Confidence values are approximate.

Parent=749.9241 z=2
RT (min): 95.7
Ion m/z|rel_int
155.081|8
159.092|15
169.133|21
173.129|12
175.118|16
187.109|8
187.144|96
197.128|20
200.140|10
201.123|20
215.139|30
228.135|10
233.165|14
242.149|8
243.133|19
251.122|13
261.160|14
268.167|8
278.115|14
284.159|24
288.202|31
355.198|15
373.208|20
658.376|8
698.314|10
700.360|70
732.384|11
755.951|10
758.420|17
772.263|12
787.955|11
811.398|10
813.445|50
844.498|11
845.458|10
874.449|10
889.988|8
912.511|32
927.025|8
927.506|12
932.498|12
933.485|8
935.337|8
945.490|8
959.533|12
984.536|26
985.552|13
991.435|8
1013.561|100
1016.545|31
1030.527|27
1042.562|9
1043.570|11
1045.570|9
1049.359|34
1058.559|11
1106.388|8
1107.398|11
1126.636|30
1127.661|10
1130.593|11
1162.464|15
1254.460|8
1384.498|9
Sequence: LSTAITVLPLEEGR (prob. 0.99)
Monoisotopic mass: 1497.8403 Da | Precursor mass error: -4.4 ppm | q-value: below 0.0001 | Order not shown by the fragments: L1-S2, T3-A4, P9-G13
Peaks accounted for: y9 (1013.56), y6 (700.36), y7 (813.45), y8 (912.51), y10 (1126.64), b3-H2O (284.16), b2 (201.12), b4 (373.21), y1 (175.12), b4-H2O (355.20), a2 (173.13)

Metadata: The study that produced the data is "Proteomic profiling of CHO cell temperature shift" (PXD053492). Derived from Cricetulus griseus. Recorded for this sample: strain: CHO-K1 (monoclonal antibody producing); material: cells; medium: SFM-II; treatment: temperature shift to 31 °C. Proteolysis: trypsin. Note that the data were acquired on Orbitrap Eclipse with HCD fragmentation.